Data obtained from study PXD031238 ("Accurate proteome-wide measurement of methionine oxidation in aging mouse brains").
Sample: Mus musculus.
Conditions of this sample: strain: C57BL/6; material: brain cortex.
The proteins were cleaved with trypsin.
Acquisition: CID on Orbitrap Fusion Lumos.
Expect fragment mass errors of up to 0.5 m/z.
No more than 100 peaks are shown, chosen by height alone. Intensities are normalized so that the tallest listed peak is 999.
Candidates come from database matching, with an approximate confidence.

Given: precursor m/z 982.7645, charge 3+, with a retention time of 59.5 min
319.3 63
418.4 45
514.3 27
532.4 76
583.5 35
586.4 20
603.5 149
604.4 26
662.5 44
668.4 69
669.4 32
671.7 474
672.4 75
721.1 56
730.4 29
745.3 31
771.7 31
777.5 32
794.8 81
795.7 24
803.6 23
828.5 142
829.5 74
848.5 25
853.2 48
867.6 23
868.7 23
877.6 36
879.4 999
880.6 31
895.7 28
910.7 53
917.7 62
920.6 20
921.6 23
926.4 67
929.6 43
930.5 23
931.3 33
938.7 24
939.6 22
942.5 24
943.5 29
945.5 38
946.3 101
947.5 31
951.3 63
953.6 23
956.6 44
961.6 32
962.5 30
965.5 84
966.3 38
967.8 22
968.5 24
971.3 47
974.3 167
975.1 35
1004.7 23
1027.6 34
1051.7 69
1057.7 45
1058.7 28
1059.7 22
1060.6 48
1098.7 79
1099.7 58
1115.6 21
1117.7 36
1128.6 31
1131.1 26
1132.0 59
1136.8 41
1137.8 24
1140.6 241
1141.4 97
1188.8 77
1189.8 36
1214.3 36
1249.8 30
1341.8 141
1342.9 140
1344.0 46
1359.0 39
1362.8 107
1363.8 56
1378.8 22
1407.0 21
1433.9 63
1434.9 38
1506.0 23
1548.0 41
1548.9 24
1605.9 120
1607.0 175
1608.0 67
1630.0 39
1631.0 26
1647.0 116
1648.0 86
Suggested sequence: IEDYFPEYANYTVPEDATPDAGEDPK, probability 90%
Chemical formula: C132H184N28O49; Explained intensity: 27%; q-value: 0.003; Protein match: Guanine nucleotide-binding protein G(olf) subunit alpha (Gnal, Q8CGK7); Location: 295-320; Neutral mass: 2945.272 Da
Interpreted peaks:
668.4	b5
669.4	b5 isotope
671.7	y13^2+
721.1	y14^2+
771.7	y15^2+
794.8	b13-H2O^2+
828.5	y8
829.5	y8 isotope
853.2	y16^2+
929.6	y9
930.5	y9 isotope
974.3	b16^2+
1057.7	b8
1058.7	b8 isotope
1115.6	y11
1128.6	b9
1341.8	y13
1342.9	y13 isotope
1605.9	b13